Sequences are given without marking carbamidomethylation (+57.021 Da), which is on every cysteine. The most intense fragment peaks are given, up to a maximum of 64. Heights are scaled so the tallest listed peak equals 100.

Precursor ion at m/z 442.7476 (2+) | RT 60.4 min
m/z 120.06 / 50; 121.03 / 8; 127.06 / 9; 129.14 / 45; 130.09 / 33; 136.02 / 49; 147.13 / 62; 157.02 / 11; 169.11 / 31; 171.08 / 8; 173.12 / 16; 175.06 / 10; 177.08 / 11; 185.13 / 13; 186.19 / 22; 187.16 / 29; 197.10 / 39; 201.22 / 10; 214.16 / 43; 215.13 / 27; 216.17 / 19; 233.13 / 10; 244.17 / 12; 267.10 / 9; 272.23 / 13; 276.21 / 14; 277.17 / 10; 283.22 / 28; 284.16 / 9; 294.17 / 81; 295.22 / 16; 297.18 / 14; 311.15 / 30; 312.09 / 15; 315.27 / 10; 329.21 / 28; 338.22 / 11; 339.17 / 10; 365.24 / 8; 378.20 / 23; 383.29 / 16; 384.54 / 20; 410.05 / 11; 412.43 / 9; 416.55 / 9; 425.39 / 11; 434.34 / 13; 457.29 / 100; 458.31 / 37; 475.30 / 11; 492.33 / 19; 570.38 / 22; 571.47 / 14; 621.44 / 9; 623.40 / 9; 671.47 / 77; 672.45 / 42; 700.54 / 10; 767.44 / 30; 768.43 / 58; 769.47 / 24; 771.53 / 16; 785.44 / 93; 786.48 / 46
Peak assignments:
y(1) +K 147.13
y(2) +F 294.17
y(3) +Y 457.29
y(4) +I 570.38
y(5) +T 671.47
y(6) +N 785.44
b(2) +VN 214.16
b(3) +T 315.27
y(1)-H2O 129.14
y(2)-H2O 276.21
b(2)-NH3 197.10
b(3)-H2O 297.18
a(2) 186.19
imm. F 120.06
imm. Y 136.02
y(3) M+1 458.31
y(5) M+1 672.45
y(6) M+1 786.48
Peptide: VNTIYFK (near certain)
Elemental formula: C43H65N9O11; Calculated monoisotopic mass: 883.4804 Da; Matched intensity: 53%; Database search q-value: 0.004; Precursor neutral mass: 883.481 Da; Termini: one end was not made by the enzyme; Order not shown by the fragments: none

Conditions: Taxon: Homo sapiens. Recorded for this sample: material: neuron-derived exosomes from blood plasma; clinical group: Parkinson disease; extract: L1CAM immunocapture, S-trap tryptic digest. enzyme=trypsin. Instrument = Orbitrap Fusion; fragmentation = HCD. MS2 resolution: low (0.5 m/z tolerance).